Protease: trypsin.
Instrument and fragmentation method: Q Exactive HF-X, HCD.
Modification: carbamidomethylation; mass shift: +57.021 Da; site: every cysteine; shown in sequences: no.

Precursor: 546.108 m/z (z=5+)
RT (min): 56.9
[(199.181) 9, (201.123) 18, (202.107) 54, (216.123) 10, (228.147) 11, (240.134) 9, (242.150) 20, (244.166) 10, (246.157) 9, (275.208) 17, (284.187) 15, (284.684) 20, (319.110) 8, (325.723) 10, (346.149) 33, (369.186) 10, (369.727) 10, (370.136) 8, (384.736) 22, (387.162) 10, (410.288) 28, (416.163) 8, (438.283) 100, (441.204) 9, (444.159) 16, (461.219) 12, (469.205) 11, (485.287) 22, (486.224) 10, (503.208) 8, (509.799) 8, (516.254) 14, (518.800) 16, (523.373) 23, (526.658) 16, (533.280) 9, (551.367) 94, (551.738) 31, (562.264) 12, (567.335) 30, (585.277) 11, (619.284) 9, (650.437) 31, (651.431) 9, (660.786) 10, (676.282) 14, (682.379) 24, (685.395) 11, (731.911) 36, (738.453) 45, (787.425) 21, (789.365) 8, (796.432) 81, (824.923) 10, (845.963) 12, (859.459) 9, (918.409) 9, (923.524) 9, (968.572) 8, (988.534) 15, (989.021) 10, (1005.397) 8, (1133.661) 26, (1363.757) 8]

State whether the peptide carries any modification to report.
None.

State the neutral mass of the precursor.
Multiplying (m/z − 1.00728) by 5 gives a neutral mass of 2725.504 Da.

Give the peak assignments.
y2+ +KK (275.21), y7+ (923.52), y9+ +PL (1133.66), y9++ (567.34), y12++ +VTE (731.91), y13++ +E (796.43), y17++ (988.53), b2+ +RA (228.15), b4+ +PI (438.28), b5+ +I (551.37), b6+ +V (650.44), b6++ (325.72), b10++ (518.80), b13+ +VEV (1363.76), b16++ +TEP (845.96), y13-H2O++ (787.43), b10-H2O++ (509.80), a4+ (410.29), a5+ (523.37), internal-VT (201.12), internal-TGNN (387.16)

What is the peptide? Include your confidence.
* RAPIIVTGNNVEVTEPLKEYVEKK (high)